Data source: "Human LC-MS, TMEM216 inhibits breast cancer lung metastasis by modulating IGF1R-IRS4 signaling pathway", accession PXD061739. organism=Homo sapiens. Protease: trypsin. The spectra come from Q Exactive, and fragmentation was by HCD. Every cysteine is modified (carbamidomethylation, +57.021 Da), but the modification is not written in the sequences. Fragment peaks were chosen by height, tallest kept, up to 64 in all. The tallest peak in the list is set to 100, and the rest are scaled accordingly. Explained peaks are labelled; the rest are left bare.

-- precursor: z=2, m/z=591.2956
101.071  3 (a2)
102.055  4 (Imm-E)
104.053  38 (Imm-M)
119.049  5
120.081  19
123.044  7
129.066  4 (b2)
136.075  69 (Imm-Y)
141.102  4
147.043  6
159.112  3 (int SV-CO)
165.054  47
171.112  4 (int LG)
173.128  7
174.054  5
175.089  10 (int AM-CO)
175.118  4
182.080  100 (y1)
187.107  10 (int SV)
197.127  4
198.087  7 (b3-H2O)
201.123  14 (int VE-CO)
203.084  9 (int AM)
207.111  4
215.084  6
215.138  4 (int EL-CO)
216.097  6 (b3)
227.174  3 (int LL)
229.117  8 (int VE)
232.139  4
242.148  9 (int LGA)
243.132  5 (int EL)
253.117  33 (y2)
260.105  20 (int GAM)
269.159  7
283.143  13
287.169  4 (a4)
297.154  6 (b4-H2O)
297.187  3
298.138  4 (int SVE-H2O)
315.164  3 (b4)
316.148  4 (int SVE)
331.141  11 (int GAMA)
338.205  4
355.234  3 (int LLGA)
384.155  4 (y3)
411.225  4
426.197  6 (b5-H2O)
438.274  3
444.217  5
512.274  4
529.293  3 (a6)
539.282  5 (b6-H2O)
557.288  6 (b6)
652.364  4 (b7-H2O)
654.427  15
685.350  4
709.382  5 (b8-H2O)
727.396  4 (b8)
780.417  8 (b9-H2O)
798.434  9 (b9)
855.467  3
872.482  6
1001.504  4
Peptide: AGSVELLGAMAY
Match confidence: 99%
Molecular formula: C52H84N12O17S
Calculated monoisotopic mass: 1180.5798 Da
Error: -2.7 ppm
Intensity explained: 70%
Cleavages seen: 8 of 11
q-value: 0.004
Protein match: Stalled ribosome sensor GCN1 (GCN1, Q92616)
Residues: 1515-1526
Protein's organism: Homo sapiens
Cleavage: one end was not made by the enzyme
Residues whose order the peaks leave open: A1-G2, E5-L6, L7-G8